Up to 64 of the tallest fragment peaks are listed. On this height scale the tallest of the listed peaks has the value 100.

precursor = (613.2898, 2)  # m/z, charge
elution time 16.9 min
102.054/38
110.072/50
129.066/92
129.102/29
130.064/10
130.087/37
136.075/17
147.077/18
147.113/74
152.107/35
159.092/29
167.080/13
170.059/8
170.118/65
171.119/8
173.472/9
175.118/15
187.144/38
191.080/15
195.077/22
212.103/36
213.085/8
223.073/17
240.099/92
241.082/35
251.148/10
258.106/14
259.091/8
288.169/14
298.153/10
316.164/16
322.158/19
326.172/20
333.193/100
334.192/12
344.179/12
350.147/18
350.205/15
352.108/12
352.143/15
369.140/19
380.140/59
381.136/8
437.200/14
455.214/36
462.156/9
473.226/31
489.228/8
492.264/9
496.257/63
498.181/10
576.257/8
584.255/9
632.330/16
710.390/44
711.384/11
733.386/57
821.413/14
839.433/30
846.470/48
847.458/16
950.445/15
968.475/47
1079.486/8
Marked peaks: [(102.054, "a(1)"), (129.102, "y(1)-H2O"), (130.087, "y(1)-NH3"), (136.075, "imm. Y"), (147.113, "y(1)"), (159.092, "imm. W"), (240.099, "b(2)-H2O"), (241.082, "b(2)-NH3"), (316.164, "y(2)-NH3"), (333.193, "y(2)"), (369.140, "b(3)-H2O"), (455.214, "int. EEK[hydroxyisobutyryl]-H2O"), (473.226, "int. EEK[hydroxyisobutyryl]"), (496.257, "y(3)"), (498.181, "b(4)-H2O"), (710.390, "y(4)"), (839.433, "y(5)"), (968.475, "y(6)")]
Assignment: EQEEK[hydroxyisobutyryl]YWK
Estimated probability: 0.90
Modified residues: hydroxyisobutyrylation on K5
Explained intensity: 44%
Backbone bonds with an ion: 6 of 7
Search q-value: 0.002
From protein: Microtubule-associated protein 1A (Map1a, Q9QYR6)
Protein's organism: Mus musculus
Order not fixed by the main ion series: E1-Q2

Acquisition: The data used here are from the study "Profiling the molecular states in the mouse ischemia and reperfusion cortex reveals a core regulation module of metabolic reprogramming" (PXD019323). This one is from Mus musculus. Protein cleavage by trypsin. For these measurements the instrument was Q Exactive Plus and fragmentation was done by HCD.